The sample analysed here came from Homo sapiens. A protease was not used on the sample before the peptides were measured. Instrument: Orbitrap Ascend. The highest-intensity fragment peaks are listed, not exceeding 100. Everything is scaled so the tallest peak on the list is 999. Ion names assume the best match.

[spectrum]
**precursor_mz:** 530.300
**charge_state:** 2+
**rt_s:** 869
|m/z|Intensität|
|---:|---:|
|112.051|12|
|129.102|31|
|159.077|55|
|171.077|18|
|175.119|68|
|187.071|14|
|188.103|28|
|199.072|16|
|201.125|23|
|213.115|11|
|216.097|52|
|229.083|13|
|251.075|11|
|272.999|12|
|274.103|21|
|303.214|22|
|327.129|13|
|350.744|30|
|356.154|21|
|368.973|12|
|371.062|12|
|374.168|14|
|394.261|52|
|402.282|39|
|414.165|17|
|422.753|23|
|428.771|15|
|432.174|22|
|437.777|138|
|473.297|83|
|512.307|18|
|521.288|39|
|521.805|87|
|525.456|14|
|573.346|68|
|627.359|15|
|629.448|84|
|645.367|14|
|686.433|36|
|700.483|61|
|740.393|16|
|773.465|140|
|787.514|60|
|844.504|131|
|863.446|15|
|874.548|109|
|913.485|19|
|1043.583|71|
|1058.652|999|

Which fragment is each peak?
y2 at 303.21 | y5 at 573.35 | y6 at 686.43 | y7 at 773.47 | y8 at 844.50 | y8^2+ at 422.75 | b2 at 216.10 | b4 at 374.17 | b9 at 913.49 | y1-H2O at 129.10 | b2-NH3 at 199.07 | b4-H2O at 356.15 | a2 at 188.10 | p-H2O^2+ at 521.29

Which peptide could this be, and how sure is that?
NTASIAQARK
Confidence in the match: 99%
Other candidates: none found
Probable co-eluting peptide: DASSAVKVKR (2+), giving y1 at 175.12 | b2 at 187.07 | b3 at 274.10 | y3 at 402.28 | b5 at 432.17 | y5 at 629.45 | y6 at 700.48 | y7 at 787.51 | y8 at 874.55